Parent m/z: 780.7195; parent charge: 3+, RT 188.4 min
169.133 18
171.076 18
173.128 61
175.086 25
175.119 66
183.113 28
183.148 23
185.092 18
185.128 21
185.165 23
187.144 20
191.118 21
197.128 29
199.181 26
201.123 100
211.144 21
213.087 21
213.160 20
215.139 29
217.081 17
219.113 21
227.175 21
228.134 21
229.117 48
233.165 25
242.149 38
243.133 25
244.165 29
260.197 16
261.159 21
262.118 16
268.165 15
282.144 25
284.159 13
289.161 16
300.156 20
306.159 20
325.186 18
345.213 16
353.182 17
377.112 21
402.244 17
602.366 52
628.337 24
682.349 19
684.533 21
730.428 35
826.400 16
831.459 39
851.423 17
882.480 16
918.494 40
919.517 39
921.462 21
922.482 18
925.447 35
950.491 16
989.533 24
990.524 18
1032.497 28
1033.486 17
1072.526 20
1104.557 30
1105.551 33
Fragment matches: y1 +R (175.119), y2 +N (289.161), y3 +L (402.244), y5 +SL (602.366), y6 +Q (730.428), y7 +T (831.459), y8 +S (918.494), y9 +A (989.533), y10 +D (1104.557), b2 +EV (229.117), b3 +A (300.156), b3-H2O (282.144), b4-H2O (353.182), a2 (201.123), int. VAA (242.149), y10 isotope (1105.551)
Interpretation: EVAAFAQFGSDLDASTQSLLNR
Certainty: secure
Elemental formula: C101H158N28O36
Calculated mass: 2339.1394 Da
Cleavages seen: 11 of 21
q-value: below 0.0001
Precursor neutral mass: 2339.137 Da
Residues whose order the peaks leave open: E1-V2, A4-L12, S18-L19

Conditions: The sample is from Schistosoma mansoni. Conditions of this sample: material: male posterior third (back end); time: adult, 45 days after mouse infection; sex: male. Proteins were digested with trypsin.